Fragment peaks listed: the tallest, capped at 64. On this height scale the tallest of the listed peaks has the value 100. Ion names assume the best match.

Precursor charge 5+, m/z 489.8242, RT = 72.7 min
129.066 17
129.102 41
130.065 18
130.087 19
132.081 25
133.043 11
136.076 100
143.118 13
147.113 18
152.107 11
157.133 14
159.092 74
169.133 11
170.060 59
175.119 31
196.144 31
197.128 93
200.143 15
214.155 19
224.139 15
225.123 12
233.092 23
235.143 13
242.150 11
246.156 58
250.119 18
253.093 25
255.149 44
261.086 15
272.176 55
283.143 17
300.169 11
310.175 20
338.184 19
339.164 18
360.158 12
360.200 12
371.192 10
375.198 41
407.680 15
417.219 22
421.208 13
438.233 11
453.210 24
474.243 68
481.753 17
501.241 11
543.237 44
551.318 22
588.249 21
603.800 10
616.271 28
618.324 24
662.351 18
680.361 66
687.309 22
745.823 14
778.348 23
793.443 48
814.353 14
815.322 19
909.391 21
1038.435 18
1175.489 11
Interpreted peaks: 136.076 Imm-Y, 246.156 y2, 543.237 y13^3, 375.198 y3, 175.119 y1, 616.271 b5-18, 618.324 y5, 453.210 int. HDTV, 778.348 y6, 687.309 b6-18, 909.391 y7, 588.249 y9^2, 338.184 b3-18, 214.155 a2, 339.164 b3-17, 1038.435 y8, 224.139 b2-18, 814.353 y13^2, 745.823 y12^2, 225.123 b2-17, 242.150 b2, 133.043 Imm-C(cam), 501.241 b4-18, 1175.489 y9
Interpretation: QLNYDAIHDTVHEMC[Carbamidomethyl]KDEAR (confidence 0.99)
Modifications: carbamidomethylation on C15
Formula: C101H157N31O36S2
Error: -0.1 ppm
Bond coverage: 11 of 19

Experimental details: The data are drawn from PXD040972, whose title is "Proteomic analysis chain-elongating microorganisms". The sample: organism: Clostridium kluyveri-dominated enrichment culture; material: cell pellet; medium: mineral medium. Protease: trypsin. The peptide ions were fragmented by HCD; the mass spectrometer was Q Exactive.